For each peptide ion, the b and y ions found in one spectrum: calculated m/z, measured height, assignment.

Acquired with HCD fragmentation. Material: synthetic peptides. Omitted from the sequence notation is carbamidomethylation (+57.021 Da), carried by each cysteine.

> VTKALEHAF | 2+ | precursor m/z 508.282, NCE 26
166.086	9	y_1
201.123	32	b_2
237.123	22	y_2
329.218	7	b_3
374.182	18	y_3
390.224	51	b_7(2+)
400.255	13	b_4
408.224	100	y_7(2+)
425.743	90	b_8(2+)
458.748	78	y_8(2+)
503.225	19	y_4
513.340	9	b_5
616.309	23	y_5
642.382	10	b_6
687.346	65	y_6
779.441	20	b_7
815.441	59	y_7
850.478	3	b_8
916.489	16	y_8

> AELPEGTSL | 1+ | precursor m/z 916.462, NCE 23
314.171	2	b_3
411.224	1	b_4
540.266	6	b_5
597.288	6	b_6
603.298	100	y_6
698.336	21	b_7
716.383	19	y_7
785.368	10	b_8

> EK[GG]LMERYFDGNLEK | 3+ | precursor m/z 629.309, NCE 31
147.113	24	y_1
243.140	1	b_3(2+)
276.155	10	y_2
372.188	6	b_2
389.239	4	y_3
485.272	3	b_3
503.282	1	y_4
560.304	18	y_5
571.285	13	y_9(2+)
635.807	27	y_10(2+)
675.331	14	y_6
692.322	4	b_10(2+)
701.327	65	y_11(2+)
745.355	1	b_5
749.343	8	b_11(2+)
757.869	100	y_12(2+)
805.885	2	b_12(2+)
822.399	8	y_7
870.406	2	b_13(2+)
878.938	5	y_13(2+)
985.463	3	y_8

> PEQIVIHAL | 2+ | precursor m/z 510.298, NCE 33
132.102	61	y_1
203.139	24	y_2
227.103	78	b_2
340.198	100	y_3
355.161	64	b_3
409.232	69	b_7(2+)
453.282	28	y_4
468.245	32	b_4
552.350	24	y_5
567.314	61	b_5
680.398	47	b_6
793.493	25	y_7
922.536	34	y_8

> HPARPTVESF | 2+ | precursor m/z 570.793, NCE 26
166.086	12	y_1
235.119	24	b_2
253.118	19	y_2
380.217	3	b_7(2+)
382.161	2	y_3
444.738	19	b_8(2+)
462.257	3	b_4
488.254	24	b_9(2+)
502.264	54	y_9(2+)
679.330	3	y_6
759.426	5	b_7
835.431	2	y_7
888.469	12	b_8
906.468	25	y_8
975.501	3	b_9
1003.521	100	y_9

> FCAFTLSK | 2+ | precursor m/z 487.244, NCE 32
147.113	13	y_1
234.145	31	y_2
308.106	28	b_2
347.229	18	y_3
379.143	13	b_3
413.710	11	y_7(2+)
448.277	21	y_4
595.345	32	y_5
666.382	100	y_6
826.413	51	y_7